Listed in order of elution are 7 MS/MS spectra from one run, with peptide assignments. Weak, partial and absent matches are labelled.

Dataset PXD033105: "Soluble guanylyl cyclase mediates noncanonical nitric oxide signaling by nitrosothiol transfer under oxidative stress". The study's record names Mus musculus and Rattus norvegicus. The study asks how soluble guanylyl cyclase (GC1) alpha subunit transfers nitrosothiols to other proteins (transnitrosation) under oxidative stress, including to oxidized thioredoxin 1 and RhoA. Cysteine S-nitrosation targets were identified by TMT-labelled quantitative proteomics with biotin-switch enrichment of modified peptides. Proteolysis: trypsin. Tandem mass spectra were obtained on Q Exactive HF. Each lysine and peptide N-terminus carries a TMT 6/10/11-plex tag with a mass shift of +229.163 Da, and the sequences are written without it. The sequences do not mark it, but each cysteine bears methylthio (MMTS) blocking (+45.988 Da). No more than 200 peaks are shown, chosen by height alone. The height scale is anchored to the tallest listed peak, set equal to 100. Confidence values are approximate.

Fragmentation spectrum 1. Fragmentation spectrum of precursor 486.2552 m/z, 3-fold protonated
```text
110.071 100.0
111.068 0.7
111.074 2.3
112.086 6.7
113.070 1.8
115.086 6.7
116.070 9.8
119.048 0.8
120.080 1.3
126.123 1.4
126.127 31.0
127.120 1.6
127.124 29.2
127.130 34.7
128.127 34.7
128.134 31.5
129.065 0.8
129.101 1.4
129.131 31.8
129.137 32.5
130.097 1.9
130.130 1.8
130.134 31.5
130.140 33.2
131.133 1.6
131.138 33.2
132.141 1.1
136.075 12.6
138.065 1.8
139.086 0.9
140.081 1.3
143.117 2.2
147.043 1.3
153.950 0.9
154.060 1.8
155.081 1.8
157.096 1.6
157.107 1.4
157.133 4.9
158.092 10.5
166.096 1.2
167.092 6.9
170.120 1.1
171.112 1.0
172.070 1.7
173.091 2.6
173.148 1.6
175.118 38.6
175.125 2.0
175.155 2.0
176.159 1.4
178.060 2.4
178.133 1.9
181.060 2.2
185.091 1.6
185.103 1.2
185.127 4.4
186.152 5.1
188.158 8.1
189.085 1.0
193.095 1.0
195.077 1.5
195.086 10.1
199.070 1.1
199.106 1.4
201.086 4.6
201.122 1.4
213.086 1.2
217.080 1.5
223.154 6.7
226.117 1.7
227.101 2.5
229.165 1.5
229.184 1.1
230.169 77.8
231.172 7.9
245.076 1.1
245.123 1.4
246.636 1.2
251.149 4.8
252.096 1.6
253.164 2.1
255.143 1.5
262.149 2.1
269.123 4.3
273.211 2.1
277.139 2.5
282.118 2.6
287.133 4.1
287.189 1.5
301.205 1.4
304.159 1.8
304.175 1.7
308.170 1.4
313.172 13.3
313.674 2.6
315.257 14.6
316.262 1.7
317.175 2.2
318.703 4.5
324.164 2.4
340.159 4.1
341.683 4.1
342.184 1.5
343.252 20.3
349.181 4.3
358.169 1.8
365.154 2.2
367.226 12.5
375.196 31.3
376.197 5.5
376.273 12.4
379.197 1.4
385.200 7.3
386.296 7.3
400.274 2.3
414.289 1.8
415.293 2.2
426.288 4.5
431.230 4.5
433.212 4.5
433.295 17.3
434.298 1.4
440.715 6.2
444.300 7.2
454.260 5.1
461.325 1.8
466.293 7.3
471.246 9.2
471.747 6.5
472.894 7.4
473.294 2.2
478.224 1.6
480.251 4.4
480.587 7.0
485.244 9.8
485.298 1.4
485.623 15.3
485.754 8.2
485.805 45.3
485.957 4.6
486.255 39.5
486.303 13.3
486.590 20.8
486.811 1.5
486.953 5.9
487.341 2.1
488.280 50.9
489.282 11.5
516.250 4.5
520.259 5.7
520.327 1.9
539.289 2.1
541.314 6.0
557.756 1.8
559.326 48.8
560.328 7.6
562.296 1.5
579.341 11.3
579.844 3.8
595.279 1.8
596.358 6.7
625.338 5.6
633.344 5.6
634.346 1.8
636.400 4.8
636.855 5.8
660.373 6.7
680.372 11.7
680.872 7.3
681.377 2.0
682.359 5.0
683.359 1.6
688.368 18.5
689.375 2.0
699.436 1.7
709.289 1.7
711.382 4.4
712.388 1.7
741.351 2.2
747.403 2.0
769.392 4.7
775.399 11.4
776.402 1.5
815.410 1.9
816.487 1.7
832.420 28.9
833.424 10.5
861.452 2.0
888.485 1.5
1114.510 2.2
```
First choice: ITDESGHLAER
Probability: 99%
Peak identities:
ion	m/z
y1	175.118
y2	304.159
y3	375.196
y4	488.280
y5	625.338
y5(2+)	313.172
y6	682.359
y6(2+)	341.683
y7	769.392
y7(2+)	385.200
y10	1114.510
y10(2+)	557.756
b1	343.252
b2	444.300
b3	559.326
b4	688.368
b5	775.399
b6	832.420
y1-18	157.107
y1-17	158.092
y2-17	287.133
y3-17	358.169
y8-18(2+)	440.715
b2-18	426.288
b3-18	541.314
a1	315.257
a4	660.373
a5	747.403
prec-18(3+)	480.251
prec(3+)	486.255
int LA-28	157.133
int GH-28	167.092
int AE-28	173.091
int LA	185.127
int TD-28	189.085
int GH	195.086
int TD-18	199.070
int AE	201.086
int TD	217.080
int HL-28	223.154
int DE	245.076
int HL	251.149
int SGH	282.118
int GHL	308.170
H immonium	110.071
R-17 immonium	112.086
cleaved tag	230.169
reporter ion	126.123
reporter ion	126.127
reporter ion	127.120
reporter ion	127.124
reporter ion	127.130
reporter ion	128.127
reporter ion	128.134
reporter ion	129.131
reporter ion	129.137
reporter ion	130.130
reporter ion	130.134
reporter ion	130.140
reporter ion	131.133
reporter ion	131.138
H immonium 13C	111.074
reporter ion 13C	132.141
cleaved tag 13C	231.172
y5(2+) 13C	313.674
a1 13C	316.262
y6(2+) 13C	342.184
y3 13C	376.197
prec-18(3+) 13C	480.587
prec(3+) 13C	486.590
y4 13C	489.282
b3 13C	560.328
y6 13C	683.359
b4 13C	689.375
b5 13C	776.402
b6 13C	833.424

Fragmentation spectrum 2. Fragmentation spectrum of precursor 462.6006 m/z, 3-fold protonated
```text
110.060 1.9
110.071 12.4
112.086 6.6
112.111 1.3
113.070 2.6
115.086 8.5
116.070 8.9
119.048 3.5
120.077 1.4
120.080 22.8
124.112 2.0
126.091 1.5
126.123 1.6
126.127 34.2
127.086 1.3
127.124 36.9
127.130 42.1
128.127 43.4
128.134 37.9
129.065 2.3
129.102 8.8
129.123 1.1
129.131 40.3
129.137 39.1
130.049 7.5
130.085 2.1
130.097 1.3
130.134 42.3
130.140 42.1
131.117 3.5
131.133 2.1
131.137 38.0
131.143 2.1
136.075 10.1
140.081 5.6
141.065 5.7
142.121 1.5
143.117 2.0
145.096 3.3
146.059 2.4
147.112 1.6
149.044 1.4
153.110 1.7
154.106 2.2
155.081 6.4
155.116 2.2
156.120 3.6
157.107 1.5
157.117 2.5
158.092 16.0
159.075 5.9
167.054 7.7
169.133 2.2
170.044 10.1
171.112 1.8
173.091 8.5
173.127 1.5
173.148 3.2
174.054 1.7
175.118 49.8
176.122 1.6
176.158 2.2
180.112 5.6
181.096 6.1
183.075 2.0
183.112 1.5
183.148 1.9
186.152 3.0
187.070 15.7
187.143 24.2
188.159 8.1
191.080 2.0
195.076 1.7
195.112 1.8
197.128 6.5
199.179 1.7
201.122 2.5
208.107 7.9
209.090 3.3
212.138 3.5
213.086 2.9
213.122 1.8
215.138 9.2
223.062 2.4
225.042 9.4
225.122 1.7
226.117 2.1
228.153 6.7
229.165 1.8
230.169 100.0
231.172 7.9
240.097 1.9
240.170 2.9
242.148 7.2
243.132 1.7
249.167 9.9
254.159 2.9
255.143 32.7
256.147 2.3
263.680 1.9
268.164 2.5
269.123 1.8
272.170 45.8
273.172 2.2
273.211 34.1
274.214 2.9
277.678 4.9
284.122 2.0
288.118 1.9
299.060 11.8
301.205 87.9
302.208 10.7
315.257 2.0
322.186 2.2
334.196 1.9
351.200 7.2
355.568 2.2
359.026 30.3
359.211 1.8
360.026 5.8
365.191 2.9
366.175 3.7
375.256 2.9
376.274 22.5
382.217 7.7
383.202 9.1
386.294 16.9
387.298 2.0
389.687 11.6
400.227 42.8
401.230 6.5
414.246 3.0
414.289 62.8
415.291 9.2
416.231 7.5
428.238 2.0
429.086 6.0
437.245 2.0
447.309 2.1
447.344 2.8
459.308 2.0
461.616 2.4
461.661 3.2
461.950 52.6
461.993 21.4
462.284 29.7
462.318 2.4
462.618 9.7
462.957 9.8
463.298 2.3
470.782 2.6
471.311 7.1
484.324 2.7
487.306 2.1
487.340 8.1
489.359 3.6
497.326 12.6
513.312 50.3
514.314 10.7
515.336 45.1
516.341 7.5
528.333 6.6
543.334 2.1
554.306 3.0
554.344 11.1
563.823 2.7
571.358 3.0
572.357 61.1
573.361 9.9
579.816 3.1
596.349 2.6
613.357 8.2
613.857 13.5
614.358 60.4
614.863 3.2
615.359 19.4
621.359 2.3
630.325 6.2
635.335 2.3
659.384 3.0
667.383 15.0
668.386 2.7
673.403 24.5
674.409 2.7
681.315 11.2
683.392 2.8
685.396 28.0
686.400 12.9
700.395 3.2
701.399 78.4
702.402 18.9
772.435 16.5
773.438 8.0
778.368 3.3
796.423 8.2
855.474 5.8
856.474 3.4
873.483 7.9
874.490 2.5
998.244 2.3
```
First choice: ALTGEATLQPR
Probability: 99%
Peak identities:
ion	m/z
y1	175.118
y2	272.170
y3	400.227
y4	513.312
y5	614.358
y6	685.396
b1	301.205
b2	414.289
b3	515.336
b4	572.357
b5	701.399
b6	772.435
b7	873.483
y1-18	157.107
y1-17	158.092
y2-18	254.159
y2-17	255.143
y3-18	382.217
y3-17	383.202
y5-18	596.349
y6-18	667.383
y6-18(2+)	334.196
y7-18	796.423
b3-18	497.326
b4-18	554.344
b5-18	683.392
b7-18	855.474
a1	273.211
a2	386.294
a3	487.340
a5	673.403
int TG-18	141.065
int AT-28	145.096
int AT-18	155.081
int TG	159.075
int AT	173.091
int GE	187.070
int LT-28	187.143
int LT-18	197.128
int LT	215.138
int QP	226.117
int LQ	242.148
int TGE	288.118
R-17 immonium	112.086
cleaved tag	230.169
reporter ion	126.123
reporter ion	126.127
reporter ion	127.124
reporter ion	127.130
reporter ion	128.127
reporter ion	128.134
reporter ion	129.131
reporter ion	129.137
reporter ion	130.134
reporter ion	130.140
reporter ion	131.133
reporter ion	131.137
reporter ion	131.143
y1 13C	176.122
cleaved tag 13C	231.172
y2-17 13C	256.147
y2 13C	273.172
a1 13C	274.214
b1 13C	302.208
a2 13C	387.298
y3 13C	401.230
b2 13C	415.291
y4 13C	514.314
b3 13C	516.341
b4 13C	573.361
y5 13C	615.359
y6-18 13C	668.386
a5 13C	674.409
y6 13C	686.400
b5 13C	702.402
b6 13C	773.438
b7-18 13C	856.474
b7 13C	874.490

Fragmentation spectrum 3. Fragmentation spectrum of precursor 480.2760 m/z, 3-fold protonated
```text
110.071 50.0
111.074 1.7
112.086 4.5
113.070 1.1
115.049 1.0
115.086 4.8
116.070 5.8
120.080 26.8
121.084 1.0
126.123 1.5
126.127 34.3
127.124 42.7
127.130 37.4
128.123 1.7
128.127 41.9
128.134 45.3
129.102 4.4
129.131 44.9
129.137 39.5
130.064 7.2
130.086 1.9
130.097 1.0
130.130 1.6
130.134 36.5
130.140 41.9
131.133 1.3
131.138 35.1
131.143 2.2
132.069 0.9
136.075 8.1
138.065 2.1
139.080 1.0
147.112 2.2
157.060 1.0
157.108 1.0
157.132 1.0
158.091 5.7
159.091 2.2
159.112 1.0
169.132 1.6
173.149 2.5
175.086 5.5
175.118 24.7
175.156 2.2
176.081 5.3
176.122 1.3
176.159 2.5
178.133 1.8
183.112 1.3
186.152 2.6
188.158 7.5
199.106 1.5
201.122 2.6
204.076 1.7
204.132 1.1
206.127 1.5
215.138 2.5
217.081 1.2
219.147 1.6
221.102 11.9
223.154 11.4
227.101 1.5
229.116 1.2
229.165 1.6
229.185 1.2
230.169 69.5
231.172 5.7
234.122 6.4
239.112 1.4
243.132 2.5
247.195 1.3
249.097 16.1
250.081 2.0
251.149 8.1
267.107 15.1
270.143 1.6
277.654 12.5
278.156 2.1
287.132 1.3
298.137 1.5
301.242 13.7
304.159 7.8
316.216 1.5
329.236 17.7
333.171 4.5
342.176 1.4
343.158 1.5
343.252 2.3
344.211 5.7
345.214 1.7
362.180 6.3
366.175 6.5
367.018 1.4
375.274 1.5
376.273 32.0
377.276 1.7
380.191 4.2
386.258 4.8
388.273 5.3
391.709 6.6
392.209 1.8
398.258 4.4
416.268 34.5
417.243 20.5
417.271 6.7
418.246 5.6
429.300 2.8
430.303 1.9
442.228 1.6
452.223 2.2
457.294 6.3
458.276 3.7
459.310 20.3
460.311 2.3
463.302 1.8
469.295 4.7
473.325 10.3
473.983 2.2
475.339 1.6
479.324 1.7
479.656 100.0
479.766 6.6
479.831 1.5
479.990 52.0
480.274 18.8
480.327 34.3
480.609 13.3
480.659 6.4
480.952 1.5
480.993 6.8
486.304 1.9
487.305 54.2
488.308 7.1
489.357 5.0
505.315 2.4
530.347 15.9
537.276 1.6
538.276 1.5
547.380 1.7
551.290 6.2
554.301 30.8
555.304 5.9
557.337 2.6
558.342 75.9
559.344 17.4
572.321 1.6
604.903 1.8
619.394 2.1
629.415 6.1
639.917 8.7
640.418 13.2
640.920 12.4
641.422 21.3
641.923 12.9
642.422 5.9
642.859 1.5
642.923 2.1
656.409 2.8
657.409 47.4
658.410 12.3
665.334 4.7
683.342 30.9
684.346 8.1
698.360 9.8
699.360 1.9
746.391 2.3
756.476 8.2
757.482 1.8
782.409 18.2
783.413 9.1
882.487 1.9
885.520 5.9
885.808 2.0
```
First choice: VSAAVVEHLER
Probability: 99%
Peak identities:
ion	m/z
y1	175.118
y2	304.159
y3	417.243
y4	554.301
y4(2+)	277.654
y5	683.342
y5(2+)	342.176
y6	782.409
y6(2+)	391.709
b1	329.236
b2	416.268
b3	487.305
b4	558.342
b5	657.409
b6	756.476
b7	885.520
y1-18	157.108
y1-17	158.091
y2-17	287.132
y4-17	537.276
y5-18	665.334
y5-18(2+)	333.171
b2-18	398.258
b3-18	469.295
a1	301.242
a2	388.273
a3	459.310
a4	530.347
a5	629.415
prec(3+)	480.274
int VE-28	201.122
int LE-28	215.138
int HL-28	223.154
int VE	229.116
int EH-28	239.112
int LE	243.132
int EH-18	249.097
int HL	251.149
int EH	267.107
int EHL-18	362.180
int VEH	366.175
int EHL	380.191
H immonium	110.071
R-17 immonium	112.086
cleaved tag	230.169
reporter ion	126.123
reporter ion	126.127
reporter ion	127.124
reporter ion	127.130
reporter ion	128.123
reporter ion	128.127
reporter ion	128.134
reporter ion	129.131
reporter ion	129.137
reporter ion	130.130
reporter ion	130.134
reporter ion	130.140
reporter ion	131.133
reporter ion	131.138
reporter ion	131.143
H immonium 13C	111.074
y1 13C	176.122
cleaved tag 13C	231.172
y4(2+) 13C	278.156
y6(2+) 13C	392.209
b2 13C	417.271
y3 13C	418.246
a3 13C	460.311
prec(3+) 13C	480.609
b3 13C	488.308
y4 13C	555.304
b4 13C	559.344
b5 13C	658.410
y5 13C	684.346
b6 13C	757.482
y6 13C	783.413

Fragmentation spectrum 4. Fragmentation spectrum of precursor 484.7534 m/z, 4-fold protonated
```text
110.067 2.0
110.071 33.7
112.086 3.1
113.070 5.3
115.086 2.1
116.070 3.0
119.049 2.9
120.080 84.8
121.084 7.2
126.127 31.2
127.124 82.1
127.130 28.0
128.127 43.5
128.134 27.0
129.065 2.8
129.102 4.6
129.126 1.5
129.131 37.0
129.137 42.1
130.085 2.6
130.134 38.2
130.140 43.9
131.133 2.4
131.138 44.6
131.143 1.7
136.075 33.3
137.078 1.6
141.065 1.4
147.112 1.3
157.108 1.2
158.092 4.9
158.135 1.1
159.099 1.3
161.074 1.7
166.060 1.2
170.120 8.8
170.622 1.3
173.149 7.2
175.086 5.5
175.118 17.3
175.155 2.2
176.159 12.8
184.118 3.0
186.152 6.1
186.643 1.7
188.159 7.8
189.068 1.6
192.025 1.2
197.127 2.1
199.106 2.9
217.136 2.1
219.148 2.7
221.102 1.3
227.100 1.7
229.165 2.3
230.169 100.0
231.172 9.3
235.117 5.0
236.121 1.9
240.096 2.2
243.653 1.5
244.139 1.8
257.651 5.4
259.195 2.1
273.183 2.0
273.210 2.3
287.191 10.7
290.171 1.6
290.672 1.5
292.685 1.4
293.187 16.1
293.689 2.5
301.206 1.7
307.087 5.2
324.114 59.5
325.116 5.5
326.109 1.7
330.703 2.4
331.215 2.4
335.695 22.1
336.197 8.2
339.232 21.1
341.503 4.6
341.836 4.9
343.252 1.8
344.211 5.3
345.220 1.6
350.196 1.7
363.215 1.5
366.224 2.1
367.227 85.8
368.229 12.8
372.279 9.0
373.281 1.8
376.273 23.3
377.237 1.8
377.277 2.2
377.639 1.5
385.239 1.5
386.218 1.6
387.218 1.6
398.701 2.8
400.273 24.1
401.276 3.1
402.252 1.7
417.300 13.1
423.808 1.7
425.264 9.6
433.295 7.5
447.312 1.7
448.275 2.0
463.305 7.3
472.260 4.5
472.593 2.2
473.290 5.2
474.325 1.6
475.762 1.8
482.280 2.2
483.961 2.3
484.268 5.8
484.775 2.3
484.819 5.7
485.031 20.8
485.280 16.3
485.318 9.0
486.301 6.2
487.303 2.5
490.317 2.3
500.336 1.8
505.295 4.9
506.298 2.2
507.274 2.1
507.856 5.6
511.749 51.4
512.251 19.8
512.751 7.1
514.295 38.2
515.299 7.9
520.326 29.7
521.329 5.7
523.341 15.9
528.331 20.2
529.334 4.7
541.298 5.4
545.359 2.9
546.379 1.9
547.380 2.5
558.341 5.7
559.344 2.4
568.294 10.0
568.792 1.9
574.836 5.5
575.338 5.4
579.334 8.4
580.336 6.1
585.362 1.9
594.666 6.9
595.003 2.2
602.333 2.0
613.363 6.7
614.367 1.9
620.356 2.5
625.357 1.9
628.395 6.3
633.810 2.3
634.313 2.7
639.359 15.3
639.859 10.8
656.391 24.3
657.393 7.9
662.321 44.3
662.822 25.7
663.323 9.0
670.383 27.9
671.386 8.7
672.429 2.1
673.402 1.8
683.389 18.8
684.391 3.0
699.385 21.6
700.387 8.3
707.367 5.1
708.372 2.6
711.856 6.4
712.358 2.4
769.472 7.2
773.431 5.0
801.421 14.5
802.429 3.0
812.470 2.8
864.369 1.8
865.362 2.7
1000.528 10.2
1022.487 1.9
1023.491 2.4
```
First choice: HFVGMLPEKDCR
Probability: 99%
Peak identities:
ion	m/z
y1	175.118
y2	324.114
y4(2+)	398.701
y6	1022.487
y6(2+)	511.749
y6(3+)	341.503
y7(2+)	568.294
y8(2+)	633.810
y9(2+)	662.321
y10(2+)	711.856
b1	367.227
b1(2+)	184.118
b2	514.295
b2(2+)	257.651
b3	613.363
b4	670.383
b4(2+)	335.695
b5	801.421
y1-18	157.108
y1-17	158.092
y2-17	307.087
a1	339.232
a3	585.362
a5	773.431
int GM-28	161.074
int GM	189.068
int PE-28	199.106
int PE	227.100
int KD	473.290
int EK	487.303
int EKD	602.333
int PEKD	699.385
H immonium	110.071
R-17 immonium	112.086
F immonium	120.080
cleaved tag	230.169
reporter ion	126.127
reporter ion	127.124
reporter ion	127.130
reporter ion	128.127
reporter ion	128.134
reporter ion	129.126
reporter ion	129.131
reporter ion	129.137
reporter ion	130.134
reporter ion	130.140
reporter ion	131.133
reporter ion	131.138
reporter ion	131.143
F immonium 13C	121.084
cleaved tag 13C	231.172
y2 13C	325.116
b4(2+) 13C	336.197
y6(3+) 13C	341.836
b1 13C	368.229
y6(2+) 13C	512.251
y6(2+) 13C2	512.751
b2 13C	515.299
y7(2+) 13C	568.792
b3 13C	614.367
y8(2+) 13C	634.313
y9(2+) 13C	662.822
y9(2+) 13C2	663.323
b4 13C	671.386
int PEKD 13C	700.387
y10(2+) 13C	712.358
b5 13C	802.429
y6 13C	1023.491

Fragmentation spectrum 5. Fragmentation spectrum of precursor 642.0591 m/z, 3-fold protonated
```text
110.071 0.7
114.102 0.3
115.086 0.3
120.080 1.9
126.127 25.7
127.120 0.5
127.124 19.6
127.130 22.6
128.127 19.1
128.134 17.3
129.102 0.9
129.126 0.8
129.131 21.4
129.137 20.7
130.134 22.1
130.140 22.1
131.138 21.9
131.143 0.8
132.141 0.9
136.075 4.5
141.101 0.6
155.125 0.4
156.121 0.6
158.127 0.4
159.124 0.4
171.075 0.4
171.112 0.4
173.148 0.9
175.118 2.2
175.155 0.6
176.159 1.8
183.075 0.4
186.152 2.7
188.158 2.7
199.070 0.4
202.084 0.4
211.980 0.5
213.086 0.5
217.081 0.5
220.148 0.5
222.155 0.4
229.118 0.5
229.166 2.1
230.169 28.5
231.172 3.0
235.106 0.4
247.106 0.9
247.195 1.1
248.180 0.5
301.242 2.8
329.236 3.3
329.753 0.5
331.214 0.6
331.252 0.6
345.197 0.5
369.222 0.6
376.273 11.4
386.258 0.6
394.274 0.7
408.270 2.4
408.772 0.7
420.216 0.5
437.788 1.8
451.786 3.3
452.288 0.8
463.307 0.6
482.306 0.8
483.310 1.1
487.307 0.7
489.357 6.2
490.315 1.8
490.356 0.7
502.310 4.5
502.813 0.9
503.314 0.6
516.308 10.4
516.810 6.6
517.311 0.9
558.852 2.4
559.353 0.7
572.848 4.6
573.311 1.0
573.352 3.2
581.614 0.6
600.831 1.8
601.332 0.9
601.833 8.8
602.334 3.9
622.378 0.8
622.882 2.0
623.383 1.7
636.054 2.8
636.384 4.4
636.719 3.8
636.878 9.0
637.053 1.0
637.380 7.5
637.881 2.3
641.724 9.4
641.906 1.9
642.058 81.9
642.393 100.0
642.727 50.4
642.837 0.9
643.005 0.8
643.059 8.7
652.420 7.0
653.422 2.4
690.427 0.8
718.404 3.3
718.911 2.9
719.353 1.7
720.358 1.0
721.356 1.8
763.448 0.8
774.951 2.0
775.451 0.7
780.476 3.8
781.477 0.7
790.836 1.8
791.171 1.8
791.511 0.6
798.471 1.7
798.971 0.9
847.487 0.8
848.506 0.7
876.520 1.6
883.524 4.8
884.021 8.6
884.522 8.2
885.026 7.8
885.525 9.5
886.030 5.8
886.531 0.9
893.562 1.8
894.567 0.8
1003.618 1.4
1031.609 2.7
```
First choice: VKESEIQYLK
Probability: 99%
Peak identities:
ion	m/z
y1	376.273
y2	489.357
y3	652.420
y4	780.476
y5	893.562
y9(2+)	798.471
b1	329.236
b3(2+)	408.270
b4(2+)	451.786
b5	1031.609
b5(2+)	516.308
b6(2+)	572.848
b7(2+)	636.878
b8(2+)	718.404
b9(2+)	774.951
y4-17	763.448
a1	301.242
a5	1003.618
prec-18(3+)	636.054
prec-17(3+)	636.384
prec(3+)	642.058
int ES-18	199.070
int ES	217.081
int KE	487.307
Y immonium	136.075
cleaved tag	230.169
reporter ion	126.127
reporter ion	127.120
reporter ion	127.124
reporter ion	127.130
reporter ion	128.127
reporter ion	128.134
reporter ion	129.126
reporter ion	129.131
reporter ion	129.137
reporter ion	130.134
reporter ion	130.140
reporter ion	131.138
reporter ion	131.143
reporter ion 13C	132.141
cleaved tag 13C	231.172
b3(2+) 13C	408.772
b4(2+) 13C	452.288
y2 13C	490.356
b5(2+) 13C	516.810
b5(2+) 13C2	517.311
b6(2+) 13C	573.352
prec-17(3+) 13C	636.719
prec-17(3+) 13C2	637.053
b7(2+) 13C	637.380
b7(2+) 13C2	637.881
prec(3+) 13C	642.393
prec(3+) 13C2	642.727
prec(3+) 13C3	643.059
y3 13C	653.422
b8(2+) 13C	718.911
b9(2+) 13C	775.451
y4 13C	781.477
y9(2+) 13C	798.971
y5 13C	894.567

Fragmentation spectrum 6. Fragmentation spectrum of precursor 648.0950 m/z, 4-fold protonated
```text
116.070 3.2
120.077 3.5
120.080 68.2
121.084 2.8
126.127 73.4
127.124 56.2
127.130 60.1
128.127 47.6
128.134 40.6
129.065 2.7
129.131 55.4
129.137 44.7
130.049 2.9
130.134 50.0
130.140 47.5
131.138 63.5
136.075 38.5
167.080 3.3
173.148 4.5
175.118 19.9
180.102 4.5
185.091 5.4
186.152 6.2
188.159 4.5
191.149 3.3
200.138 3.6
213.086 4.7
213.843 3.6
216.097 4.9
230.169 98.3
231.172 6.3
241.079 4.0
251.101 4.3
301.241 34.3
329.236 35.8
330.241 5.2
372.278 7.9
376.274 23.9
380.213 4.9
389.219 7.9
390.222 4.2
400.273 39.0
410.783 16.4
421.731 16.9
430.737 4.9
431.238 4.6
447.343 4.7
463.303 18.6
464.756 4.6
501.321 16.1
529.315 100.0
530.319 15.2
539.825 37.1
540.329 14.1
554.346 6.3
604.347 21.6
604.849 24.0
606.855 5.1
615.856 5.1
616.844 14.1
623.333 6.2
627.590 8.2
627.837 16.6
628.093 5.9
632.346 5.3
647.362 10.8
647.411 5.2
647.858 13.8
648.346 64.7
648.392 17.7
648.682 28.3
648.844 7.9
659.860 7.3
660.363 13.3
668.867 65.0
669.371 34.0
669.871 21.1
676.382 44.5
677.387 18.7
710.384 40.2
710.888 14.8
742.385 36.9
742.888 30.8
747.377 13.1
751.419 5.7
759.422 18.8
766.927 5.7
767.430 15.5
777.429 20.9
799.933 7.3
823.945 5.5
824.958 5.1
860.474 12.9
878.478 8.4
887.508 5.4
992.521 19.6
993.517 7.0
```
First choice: VAEFTTNLM[Oxidation]EEEEKSK isolated at M+1
Probability: 80%
Other contenders: VAEFTTDLM[Oxidation]EEEEKSK (prob. 10%)
Peak identities (top candidate):
ion	m/z
y1	376.274
y2	463.303
y3(2+)	410.783
y5(2+)	539.825
y6(2+)	604.347
y7(2+)	668.867
y8(2+)	742.385
b1	329.236
b2	400.273
b3	529.315
b4	676.382
b5	777.429
b6	878.478
b7	992.521
y7-18(2+)	659.860
y8-64(2+)	710.384
b5-18	759.422
b6-18	860.474
a1	301.241
a2	372.278
a3	501.321
a4	648.392
int TN	216.097
F immonium	120.080
cleaved tag	230.169
reporter ion	126.127
reporter ion	127.124
reporter ion	127.130
reporter ion	128.127
reporter ion	128.134
reporter ion	129.131
reporter ion	129.137
reporter ion	130.134
reporter ion	130.140
reporter ion	131.138
F immonium 13C	121.084
cleaved tag 13C	231.172
b1 13C	330.241
b3 13C	530.319
y5(2+) 13C	540.329
y6(2+) 13C	604.849
y7-18(2+) 13C	660.363
y7(2+) 13C	669.371
y7(2+) 13C2	669.871
b4 13C	677.387
y8-64(2+) 13C	710.888
y8(2+) 13C	742.888
b7 13C	993.517

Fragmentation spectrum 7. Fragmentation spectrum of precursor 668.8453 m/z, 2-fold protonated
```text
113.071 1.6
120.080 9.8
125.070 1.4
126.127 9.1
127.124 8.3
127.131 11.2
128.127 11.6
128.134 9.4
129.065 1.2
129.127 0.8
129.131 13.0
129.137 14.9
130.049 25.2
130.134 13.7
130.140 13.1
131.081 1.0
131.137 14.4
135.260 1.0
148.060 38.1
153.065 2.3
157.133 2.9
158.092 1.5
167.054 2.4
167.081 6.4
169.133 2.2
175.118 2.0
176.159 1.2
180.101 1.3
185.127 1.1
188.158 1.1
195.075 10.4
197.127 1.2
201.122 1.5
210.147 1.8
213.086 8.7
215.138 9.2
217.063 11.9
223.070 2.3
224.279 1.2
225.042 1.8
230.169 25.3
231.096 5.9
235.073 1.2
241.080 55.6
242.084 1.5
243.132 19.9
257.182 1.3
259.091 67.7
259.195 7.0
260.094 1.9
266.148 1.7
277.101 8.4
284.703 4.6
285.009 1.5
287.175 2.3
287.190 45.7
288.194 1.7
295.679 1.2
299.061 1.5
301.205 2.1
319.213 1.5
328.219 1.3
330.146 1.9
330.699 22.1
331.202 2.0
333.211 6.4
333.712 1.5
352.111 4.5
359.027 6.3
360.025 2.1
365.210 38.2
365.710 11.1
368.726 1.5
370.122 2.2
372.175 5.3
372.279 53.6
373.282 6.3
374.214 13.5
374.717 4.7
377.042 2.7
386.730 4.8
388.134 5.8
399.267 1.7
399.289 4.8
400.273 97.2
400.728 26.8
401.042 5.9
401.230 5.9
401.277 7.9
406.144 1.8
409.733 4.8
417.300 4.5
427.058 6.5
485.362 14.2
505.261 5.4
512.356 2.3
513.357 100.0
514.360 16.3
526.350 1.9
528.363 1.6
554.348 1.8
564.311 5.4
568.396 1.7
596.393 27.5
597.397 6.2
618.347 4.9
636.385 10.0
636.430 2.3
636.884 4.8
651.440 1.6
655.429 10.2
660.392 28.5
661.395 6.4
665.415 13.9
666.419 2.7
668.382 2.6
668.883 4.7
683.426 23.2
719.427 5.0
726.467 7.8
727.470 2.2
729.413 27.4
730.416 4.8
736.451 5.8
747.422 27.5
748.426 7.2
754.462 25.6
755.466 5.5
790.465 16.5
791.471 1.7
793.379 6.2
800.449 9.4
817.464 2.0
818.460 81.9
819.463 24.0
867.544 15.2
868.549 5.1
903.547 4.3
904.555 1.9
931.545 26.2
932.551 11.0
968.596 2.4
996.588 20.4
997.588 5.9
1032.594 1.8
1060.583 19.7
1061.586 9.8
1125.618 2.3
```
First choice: GILM[Oxidation]SALEEE
Probability: 99%
Peak identities:
ion	m/z
y1	148.060
y2	277.101
y3	406.144
b1	287.190
b2	400.273
b3	513.357
b4	660.392
b5	747.422
b6	818.460
b7	931.545
b8	1060.583
y1-18	130.049
y2-18	259.091
y3-18	388.134
b4-64	596.393
b5-64	683.426
b5-18	729.413
b6-64	754.462
b6-18	800.449
b7-64	867.544
b8-64	996.588
a1	259.195
a2	372.279
a3	485.362
a5	719.427
a6	790.465
a7	903.547
a8	1032.594
int AL-28	157.133
int AL	185.127
int LE-28	215.138
int M[Oxidation]S-18	217.063
int M[Oxidation]S	235.073
int LE	243.132
int LEE	372.175
cleaved tag	230.169
reporter ion	126.127
reporter ion	127.124
reporter ion	127.131
reporter ion	128.127
reporter ion	128.134
reporter ion	129.127
reporter ion	129.131
reporter ion	129.137
reporter ion	130.134
reporter ion	130.140
reporter ion	131.137
y2-18 13C	260.094
b1 13C	288.194
a2 13C	373.282
b3 13C	514.360
b4-64 13C	597.397
b4 13C	661.395
b5-18 13C	730.416
b5 13C	748.426
b6-64 13C	755.466
a6 13C	791.471
b6 13C	819.463
b7-64 13C	868.549
a7 13C	904.555
b7 13C	932.551
b8-64 13C	997.588
b8 13C	1061.586